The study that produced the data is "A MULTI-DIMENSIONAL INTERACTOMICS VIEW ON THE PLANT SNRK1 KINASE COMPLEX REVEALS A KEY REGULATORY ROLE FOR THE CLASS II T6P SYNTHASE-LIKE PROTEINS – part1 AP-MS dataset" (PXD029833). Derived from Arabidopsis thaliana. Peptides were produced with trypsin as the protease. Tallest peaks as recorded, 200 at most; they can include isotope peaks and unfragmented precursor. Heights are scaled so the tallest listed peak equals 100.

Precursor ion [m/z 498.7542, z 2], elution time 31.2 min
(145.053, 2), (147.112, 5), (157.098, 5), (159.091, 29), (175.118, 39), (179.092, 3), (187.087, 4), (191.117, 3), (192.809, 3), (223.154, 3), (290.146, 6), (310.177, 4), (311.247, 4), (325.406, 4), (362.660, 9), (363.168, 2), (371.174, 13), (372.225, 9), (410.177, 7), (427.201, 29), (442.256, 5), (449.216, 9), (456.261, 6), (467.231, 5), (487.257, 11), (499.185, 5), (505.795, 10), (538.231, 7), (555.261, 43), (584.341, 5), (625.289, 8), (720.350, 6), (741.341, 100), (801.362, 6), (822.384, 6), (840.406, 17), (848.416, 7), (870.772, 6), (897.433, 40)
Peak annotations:
175.118: y1+
290.146: y2+
427.201: y3+
555.261: y4+
741.341: y5+
371.174: y5++
840.406: y6+
897.433: y7+
449.216: y7++
157.098: b2+
822.384: b7+
410.177: y3-NH3+
538.231: y4-NH3+
362.660: y5-NH3++
159.091: immonium W
Top hit: VGVWQHDR
Chance of being right: 99%
Modifications: none
Formula: C44H65N15O12
Calculated monoisotopic mass: 995.4937 Da
Mass error: +0.1 ppm
Cleavages seen: 7 of 7
Precursor neutral mass: 995.494 Da
Termini: one end was not made by the enzyme
Residues whose order the peaks leave open: none